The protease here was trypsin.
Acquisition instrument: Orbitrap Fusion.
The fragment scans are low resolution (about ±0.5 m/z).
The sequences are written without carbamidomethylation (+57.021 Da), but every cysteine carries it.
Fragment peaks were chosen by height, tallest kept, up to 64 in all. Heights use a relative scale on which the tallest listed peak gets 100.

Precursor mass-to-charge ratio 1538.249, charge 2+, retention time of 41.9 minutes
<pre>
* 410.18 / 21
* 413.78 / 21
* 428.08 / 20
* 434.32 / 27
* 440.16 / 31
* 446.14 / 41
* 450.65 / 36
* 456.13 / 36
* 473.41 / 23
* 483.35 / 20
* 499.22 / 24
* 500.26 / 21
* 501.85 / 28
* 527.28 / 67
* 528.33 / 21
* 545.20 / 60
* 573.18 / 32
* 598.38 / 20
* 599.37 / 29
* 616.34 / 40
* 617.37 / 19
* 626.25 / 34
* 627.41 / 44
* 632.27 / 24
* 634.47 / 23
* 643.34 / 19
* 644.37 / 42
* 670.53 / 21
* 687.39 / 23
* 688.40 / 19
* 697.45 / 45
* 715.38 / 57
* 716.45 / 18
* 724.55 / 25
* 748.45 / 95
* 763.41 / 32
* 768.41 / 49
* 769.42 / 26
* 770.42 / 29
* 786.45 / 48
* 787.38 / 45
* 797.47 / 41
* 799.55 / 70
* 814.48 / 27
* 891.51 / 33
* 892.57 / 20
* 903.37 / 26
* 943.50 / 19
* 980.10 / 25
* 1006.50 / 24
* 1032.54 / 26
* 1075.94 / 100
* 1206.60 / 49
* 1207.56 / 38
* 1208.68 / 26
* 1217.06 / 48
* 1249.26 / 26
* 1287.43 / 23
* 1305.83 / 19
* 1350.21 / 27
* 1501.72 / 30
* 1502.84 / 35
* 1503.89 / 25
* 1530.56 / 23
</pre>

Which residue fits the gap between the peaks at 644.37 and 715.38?
That is a gap of 71.01, so it matches alanine (A) (residue mass 71.04).

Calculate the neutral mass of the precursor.
Mass (neutral) 3074.483 Da, computed as (m/z − 1.00728) × 2.

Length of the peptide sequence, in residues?
The peptide has 30 residues.

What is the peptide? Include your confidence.
ATGTDVVAAVEEQDSTPVVAEDKETVASEK
How sure: 99%

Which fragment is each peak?
b6-H2O 527.28 | b6 545.20 | b8 715.38 | y11 1206.60 | b9-H2O 768.41 | b9 786.45 | y23²⁺ 1217.06 | b8-H2O 697.45 | b7 644.37 | b5 446.14 | a7 or y6-H2O 616.34 | y11 isotope 1207.56 | y29²⁺ 1502.84 | b7-H2O 626.25 | y8 891.51 | y7 763.41 | y14 1501.72 | y4 434.32 | b9-H2O isotope 769.42 | y9 1006.50 | y6 634.47 | a8 687.39 | b6-H2O isotope 528.33 | y8 isotope 892.57 | b8 isotope 716.45

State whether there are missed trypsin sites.
1 altogether: after K23.

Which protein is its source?
Polyprotein of EF-Ts, chloroplastic (PETs, Q9SZD6), residues 74 to 103; number of other genes with the same peptide: 1.

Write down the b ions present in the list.
b5, b6, b7, b8 and b9.